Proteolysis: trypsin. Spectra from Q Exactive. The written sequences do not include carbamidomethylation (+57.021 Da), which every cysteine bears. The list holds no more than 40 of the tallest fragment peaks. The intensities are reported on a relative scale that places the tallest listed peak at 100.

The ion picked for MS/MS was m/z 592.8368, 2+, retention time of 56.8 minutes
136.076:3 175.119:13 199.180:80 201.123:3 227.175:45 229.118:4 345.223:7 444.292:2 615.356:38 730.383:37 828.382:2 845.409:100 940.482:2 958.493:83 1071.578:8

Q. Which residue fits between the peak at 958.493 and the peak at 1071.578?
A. That is a gap of 113.085, so it matches leucine or isoleucine (L/I) (residue mass 113.084).

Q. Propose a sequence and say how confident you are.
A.
  LLIDDGNVAVR	secure, 99%

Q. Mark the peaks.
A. [(845.41, "y8"), (958.49, "y9"), (199.18, "a2"), (227.18, "b2"), (615.36, "y6"), (730.38, "y7"), (175.12, "y1"), (1071.58, "y10"), (345.22, "y3"), (229.12, "internal ID"), (201.12, "internal ID-CO"), (444.29, "y4"), (828.38, "y8-NH3"), (940.48, "y9-H2O")]

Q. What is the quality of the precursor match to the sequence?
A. m/z calculated: 592.8353. Resulting error: +2.5 ppm.

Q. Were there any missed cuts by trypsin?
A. No missed cleavages.

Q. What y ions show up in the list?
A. y1, y3, y4, y6, y7, y8, y9 and y10.

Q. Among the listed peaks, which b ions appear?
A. b2.